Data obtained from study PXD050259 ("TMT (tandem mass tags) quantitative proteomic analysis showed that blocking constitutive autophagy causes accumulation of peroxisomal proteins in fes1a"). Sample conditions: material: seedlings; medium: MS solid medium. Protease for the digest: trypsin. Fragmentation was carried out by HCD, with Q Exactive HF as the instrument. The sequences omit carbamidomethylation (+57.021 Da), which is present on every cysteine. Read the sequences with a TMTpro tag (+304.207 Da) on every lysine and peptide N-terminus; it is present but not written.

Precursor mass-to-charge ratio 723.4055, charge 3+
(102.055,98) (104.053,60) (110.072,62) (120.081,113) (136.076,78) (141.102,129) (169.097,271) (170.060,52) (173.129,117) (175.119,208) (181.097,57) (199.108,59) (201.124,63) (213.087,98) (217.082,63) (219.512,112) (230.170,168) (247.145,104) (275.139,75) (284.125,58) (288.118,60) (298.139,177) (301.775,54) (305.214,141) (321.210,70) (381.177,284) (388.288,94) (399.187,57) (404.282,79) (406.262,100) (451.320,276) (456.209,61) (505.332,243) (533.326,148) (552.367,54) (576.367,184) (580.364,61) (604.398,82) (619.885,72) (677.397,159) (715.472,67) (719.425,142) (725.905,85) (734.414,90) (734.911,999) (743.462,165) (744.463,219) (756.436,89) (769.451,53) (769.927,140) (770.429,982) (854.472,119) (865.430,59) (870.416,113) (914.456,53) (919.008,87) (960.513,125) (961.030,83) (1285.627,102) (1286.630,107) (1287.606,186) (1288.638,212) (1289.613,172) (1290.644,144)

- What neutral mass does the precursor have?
  Computed: 2167.195 Da. Method: (m/z − 1.00728) × 3.

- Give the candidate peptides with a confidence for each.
  TVVDKSDDAPAETVL, very strong

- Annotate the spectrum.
  102.06 E immonium | 284.13 internal DAP | 298.14 internal PAE | 305.21 whole tag | 399.19 internal PAET | 406.26 b1 | 505.33 b2 | 576.37 b5++ | 604.40 b3 | 619.89 b6++ | 677.40 b7++ | 719.43 b4 | 725.91 b8-H2O++ | 734.91 b8++ | 770.43 b9++ | 854.47 b11++ | 960.51 b13-H2O++

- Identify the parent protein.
  Membrane steroid-binding protein 1 (MSBP1, Q9XFM6), residues 202 to 216; the same sequence is also encoded elsewhere (other genes: 1).

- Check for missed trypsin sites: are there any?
  The count is 1, after K5.

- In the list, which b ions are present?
  b1, b2, b3, b4, b5, b6, b7, b8, b9 and b11.

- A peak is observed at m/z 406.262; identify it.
  The signal at m/z 406.262 corresponds to b1, namely the first residue (T), charge 1+.